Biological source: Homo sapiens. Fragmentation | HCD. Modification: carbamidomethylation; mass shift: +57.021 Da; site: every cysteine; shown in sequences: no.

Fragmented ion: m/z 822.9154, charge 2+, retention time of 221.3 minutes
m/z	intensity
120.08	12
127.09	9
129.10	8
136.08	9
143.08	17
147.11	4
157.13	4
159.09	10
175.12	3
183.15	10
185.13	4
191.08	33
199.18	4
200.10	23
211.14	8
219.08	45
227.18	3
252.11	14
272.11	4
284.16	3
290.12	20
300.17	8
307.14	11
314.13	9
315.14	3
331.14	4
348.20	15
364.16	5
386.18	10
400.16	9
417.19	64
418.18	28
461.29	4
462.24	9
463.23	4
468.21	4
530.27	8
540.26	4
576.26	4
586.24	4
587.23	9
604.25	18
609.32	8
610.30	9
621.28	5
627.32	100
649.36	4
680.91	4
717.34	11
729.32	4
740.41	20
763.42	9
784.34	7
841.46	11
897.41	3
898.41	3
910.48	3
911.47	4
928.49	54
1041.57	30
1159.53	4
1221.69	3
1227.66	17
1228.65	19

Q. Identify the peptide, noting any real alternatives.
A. SMAQWLSTLPIHNF (0.99)

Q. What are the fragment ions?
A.
417.19  y3
530.27  y4
627.32  y5
740.41  y6
841.46  y7
928.49  y8
1041.57  y9
1227.66  y10
219.08  b2
290.12  b3
418.18  b4
604.25  b5
717.34  b6
1228.65  b11
610.30  y5-NH3
910.48  y8-H2O
272.11  b3-H2O
400.16  b4-H2O
586.24  b5-H2O
191.08  a2
576.26  a5
183.15  int. LP-CO
200.10  int. AQ
211.14  int. LP
252.11  int. HN
300.17  int. WL
315.14  int. QW
331.14  int. MAQ
348.20  int. PIH
386.18  int. AQW
461.29  int. LPIH
462.24  int. PIHN
120.08  imm. F
159.09  imm. W
911.47  y8-H2O 13C

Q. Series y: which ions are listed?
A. y3, y4, y5, y6, y7, y8, y9 and y10.

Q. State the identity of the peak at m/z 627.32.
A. The signal at m/z 627.32 corresponds to y5, namely the last 5 residues (PIHNF), charge 1+.

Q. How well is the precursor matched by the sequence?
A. The mass error is +2.0 ppm, as the calculated m/z is 822.9138.